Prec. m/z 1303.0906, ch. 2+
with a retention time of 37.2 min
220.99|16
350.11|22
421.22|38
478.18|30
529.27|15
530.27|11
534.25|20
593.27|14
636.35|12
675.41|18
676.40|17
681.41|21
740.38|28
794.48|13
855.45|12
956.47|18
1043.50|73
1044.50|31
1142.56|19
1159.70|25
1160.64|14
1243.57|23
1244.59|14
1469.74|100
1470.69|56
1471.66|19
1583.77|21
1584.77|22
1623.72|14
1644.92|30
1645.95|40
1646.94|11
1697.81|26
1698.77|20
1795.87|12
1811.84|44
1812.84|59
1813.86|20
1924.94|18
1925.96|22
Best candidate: GYEAIFINNNPETVSTDFDTSDR, very high, 99%
Modified residues: none; Molecular formula: C112H165N29O43; Calculated monoisotopic mass: 2604.1616 Da; Mass error: +1.9 ppm; Explained intensity: 75%; Bonds covered: 17 of 22; Precursor neutral mass: 2604.167 Da; Order not shown by the fragments: G1-Y2, P11-E12, T20-R23
What each peak is: b2 (220.99), b3 (350.11), b4 (421.22), y4 (478.18), b5 (534.25), y5 (593.27), b6 (681.41), y6 (740.38), b7 (794.48), y7 (855.45), y8 (956.47), y9 (1043.50), y9 M+1 (1044.50), y10 (1142.56), y11 (1243.57), y11 M+1 (1244.59), y13 (1469.74), y13 M+1 (1470.69), y14 (1583.77), y14 M+1 (1584.77), y15 (1697.81), y15 M+1 (1698.77), y16 (1811.84), y16 M+1 (1812.84), y17 (1924.94), y17 M+1 (1925.96)

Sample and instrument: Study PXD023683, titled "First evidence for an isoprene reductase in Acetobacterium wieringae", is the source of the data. The sample: organism: enrichment culture (Acetobacterium wieringae and Comamonas sp.); material: cells; medium: H2/bicarbonate minimal medium; treatment: no isoprene; time: 10 days. Proteolysis was carried out with trypsin. Spectra were acquired by HCD fragmentation; the instrument was Orbitrap Fusion Lumos. Fragment masses are of low resolution, good to about 0.5 m/z.